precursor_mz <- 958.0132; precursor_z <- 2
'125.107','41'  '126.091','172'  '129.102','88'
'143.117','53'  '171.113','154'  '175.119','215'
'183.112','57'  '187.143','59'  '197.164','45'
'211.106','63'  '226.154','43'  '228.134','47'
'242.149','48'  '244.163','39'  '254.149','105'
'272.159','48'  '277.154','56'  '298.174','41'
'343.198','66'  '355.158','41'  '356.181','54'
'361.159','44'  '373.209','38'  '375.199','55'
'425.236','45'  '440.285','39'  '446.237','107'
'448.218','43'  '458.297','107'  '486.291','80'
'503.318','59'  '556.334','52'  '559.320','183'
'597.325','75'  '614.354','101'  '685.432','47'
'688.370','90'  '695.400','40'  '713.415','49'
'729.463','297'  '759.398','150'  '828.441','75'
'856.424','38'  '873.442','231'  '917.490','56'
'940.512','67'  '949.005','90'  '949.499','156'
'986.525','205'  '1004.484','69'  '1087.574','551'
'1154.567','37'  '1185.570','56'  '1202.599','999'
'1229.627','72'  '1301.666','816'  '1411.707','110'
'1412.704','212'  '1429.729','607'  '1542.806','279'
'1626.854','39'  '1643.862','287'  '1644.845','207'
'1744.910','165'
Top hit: (ac)-KTTLQVDTLNAELAAER (prob. 90%)
Modified residues: acetylation on the N-terminus
Molecular formula: C81H139N23O30
Monoisotopic mass: 1914.0058 Da
Cleavages seen: 15 of 16
Neutral mass: 1914.012 Da
Stretches of unproven order: A15-E16
Peak annotations: 175.119: y1; 375.199: y3; 446.237: y4; 559.320: y5; 688.370: y6; 759.398: y7; 873.442: y8; 986.525: y9; 1087.574: y10; 1202.599: y11; 1301.666: y12; 1429.729: y13; 1542.806: y14; 1643.862: y15; 1744.910: y16; 171.113: b1; 272.159: b2; 373.209: b3; 486.291: b4; 614.354: b5; 713.415: b6; 828.441: b7; 856.424: y8-NH3; 1185.570: y11-NH3; 1411.707: y13-H2O; 1412.704: y13-NH3; 254.149: b2-H2O; 356.181: b3-NH3; 597.325: b5-NH3; 695.400: b6-H2O; 143.117: a1; 244.163: a2; 458.297: a4; 949.005: precursor-H2O 2+; 949.499: precursor-NH3 2+; 228.134: internal QV; 242.149: internal LQ; 343.198: internal TLQ

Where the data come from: Proteolytic enzyme: trypsin. Which instrument and fragmentation? Orbitrap Fusion Lumos and HCD.